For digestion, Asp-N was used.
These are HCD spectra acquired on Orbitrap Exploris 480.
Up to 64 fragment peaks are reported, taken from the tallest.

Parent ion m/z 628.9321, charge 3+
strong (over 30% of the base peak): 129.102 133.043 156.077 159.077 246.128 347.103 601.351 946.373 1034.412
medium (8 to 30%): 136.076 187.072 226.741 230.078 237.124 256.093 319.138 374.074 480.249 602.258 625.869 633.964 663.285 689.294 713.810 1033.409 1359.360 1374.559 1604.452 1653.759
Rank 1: DAC(cam)ITYKSPC(cam)SPDAYH [99%]
Modifications: carbamidomethylation on C3 and carbamidomethylation on C10 | Precursor mass error: -3.9 ppm | Bond coverage: 8 of 15 | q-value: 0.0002 | Neutral mass: 1883.774 Da | Order not shown by the fragments: D1-A2, I4-K7, P9-C10, P12-A14
Ions assigned:
y_1 156.077
y_2 319.138
y_5 602.258
y_6 689.294
y_8 946.373
y_9 1033.409
b_2 187.072
b_3 347.103
a_2 159.077
int. TYKS 480.249
C(cam) immonium 133.043
Y immonium 136.076
y_9 M+1 1034.412